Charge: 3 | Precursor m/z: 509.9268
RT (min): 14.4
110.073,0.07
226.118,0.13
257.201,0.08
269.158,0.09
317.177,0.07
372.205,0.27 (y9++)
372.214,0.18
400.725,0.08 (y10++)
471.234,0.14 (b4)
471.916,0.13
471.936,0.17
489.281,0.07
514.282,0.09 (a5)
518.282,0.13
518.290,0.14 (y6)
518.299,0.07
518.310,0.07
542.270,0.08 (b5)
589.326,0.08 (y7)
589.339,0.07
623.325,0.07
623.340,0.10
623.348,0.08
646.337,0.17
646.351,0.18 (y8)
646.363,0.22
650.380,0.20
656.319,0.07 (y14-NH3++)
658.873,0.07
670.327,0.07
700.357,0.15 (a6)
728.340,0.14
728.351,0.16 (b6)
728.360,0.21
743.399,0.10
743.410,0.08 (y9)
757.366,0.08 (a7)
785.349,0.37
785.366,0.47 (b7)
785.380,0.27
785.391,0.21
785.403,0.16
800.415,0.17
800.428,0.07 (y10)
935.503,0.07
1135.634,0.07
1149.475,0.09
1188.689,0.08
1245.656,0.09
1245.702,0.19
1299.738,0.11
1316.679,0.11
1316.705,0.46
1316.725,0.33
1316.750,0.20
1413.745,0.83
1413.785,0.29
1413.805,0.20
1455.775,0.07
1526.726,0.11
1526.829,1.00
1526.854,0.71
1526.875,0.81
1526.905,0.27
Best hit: AQRDAWGPGAAKSGVG
ID confidence: 0.90
PTMs: none
Intensity explained: 18%
From protein: Transferrin receptor protein 1 (TFRC, P02786)
Location: 407-422

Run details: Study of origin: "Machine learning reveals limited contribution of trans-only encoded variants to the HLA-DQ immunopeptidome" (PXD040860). This one is from Homo sapiens. A protease was not used on the sample before the peptides were measured. Instrument of acquisition: TripleTOF 5600.